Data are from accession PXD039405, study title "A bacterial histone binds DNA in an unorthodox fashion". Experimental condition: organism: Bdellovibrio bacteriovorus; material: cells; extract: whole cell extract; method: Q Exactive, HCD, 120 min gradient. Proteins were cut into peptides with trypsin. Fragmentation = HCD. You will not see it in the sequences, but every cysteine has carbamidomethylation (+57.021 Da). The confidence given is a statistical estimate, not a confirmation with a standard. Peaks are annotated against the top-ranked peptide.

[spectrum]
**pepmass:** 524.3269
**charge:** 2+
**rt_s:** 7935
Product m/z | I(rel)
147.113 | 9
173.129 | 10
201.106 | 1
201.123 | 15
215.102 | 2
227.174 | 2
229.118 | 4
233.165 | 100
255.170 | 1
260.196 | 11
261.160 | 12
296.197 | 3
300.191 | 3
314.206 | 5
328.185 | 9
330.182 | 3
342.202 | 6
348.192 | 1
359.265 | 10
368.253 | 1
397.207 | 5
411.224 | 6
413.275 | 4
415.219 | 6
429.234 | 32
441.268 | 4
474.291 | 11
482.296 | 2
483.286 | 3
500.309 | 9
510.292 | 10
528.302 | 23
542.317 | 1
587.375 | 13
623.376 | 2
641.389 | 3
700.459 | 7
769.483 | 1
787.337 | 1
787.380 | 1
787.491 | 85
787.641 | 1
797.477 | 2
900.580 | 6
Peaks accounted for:
147.113,y1 +K
260.196,y2 +I
359.265,y3 +V
474.291,y4 +D
587.375,y5 +L
700.459,y6 +L
787.491,y7 +S
900.580,y8 +I
261.160,b2 +FI
348.192,b3 +S
769.483,y7-H2O
330.182,b3-H2O
233.165,a2
173.129,IS-CO internal
201.123,IS internal
215.102,DV internal
227.174,LL internal
229.118,LD internal
296.197,ISL-H2O internal
314.206,ISL internal
328.185,LDV internal
342.202,LLD internal
429.234,SLLD internal
441.268,LLDV internal
Peptide call: FISLLDVIK
Assignment confidence: very high
Modifications: none
Chemical formula: C51H86N10O13
Theoretical neutral mass: 1046.6376 Da
Share of listed intensity explained: 81%
Protein: Polyphosphate kinase (ppk, A0A1Z3NAR5)
Position in protein: 224-232
Protein's organism: Bdellovibrio bacteriovorus
Observed mass: 1046.639 Da
Order not fixed by the main ion series: none